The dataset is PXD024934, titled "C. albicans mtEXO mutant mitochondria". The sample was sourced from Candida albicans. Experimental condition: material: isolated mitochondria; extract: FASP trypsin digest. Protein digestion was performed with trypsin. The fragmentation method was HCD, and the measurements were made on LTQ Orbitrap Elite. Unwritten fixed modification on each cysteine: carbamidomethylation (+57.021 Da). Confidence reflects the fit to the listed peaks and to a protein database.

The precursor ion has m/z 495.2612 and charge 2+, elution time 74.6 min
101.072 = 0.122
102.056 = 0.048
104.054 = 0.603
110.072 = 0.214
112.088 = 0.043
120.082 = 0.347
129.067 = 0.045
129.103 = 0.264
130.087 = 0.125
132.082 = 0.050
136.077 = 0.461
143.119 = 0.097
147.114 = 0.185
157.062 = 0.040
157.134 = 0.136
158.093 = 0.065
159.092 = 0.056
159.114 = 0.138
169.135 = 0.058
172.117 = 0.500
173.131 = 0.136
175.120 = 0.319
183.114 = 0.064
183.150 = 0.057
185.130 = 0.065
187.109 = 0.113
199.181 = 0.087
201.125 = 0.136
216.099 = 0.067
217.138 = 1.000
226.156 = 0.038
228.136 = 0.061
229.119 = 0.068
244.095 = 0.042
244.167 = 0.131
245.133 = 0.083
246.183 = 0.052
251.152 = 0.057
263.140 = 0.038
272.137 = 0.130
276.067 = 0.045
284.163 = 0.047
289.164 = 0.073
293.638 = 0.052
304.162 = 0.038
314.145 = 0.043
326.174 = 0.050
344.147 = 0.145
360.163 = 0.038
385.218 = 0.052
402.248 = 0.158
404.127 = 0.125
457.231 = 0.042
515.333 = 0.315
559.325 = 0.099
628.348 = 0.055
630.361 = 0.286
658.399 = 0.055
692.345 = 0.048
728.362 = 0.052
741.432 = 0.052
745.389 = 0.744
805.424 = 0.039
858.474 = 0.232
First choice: MLDDIINR
Confidence: very high, 99%
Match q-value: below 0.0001; Source protein: Ribosomal protein L17 family protein (FOB64_004101, A0A8H6F2V3); Protein positions: 92-99; Organism: Candida albicans; Neutral mass: 988.508 Da; Residues the ladder does not order: none
Fragment annotation: 217.14 (a(2)), 745.39 (y(6)), 104.05 (immonium M), 175.12 (y(1)), 515.33 (y(4)), 630.36 (y(5)), 858.47 (y(7)), 402.25 (y(3)), 344.15 (LDD internal), 201.13 (LD-CO internal), 272.14 (y(2)-NH3), 245.13 (b(2)), 289.16 (y(2)), 229.12 (LD internal), 158.09 (y(1)-NH3), 228.14 (IN internal), 385.22 (y(3)-NH3), 728.36 (y(6)-NH3), 112.09 (immonium R-NH3), 457.23 (LDDI internal), 360.16 (b(3))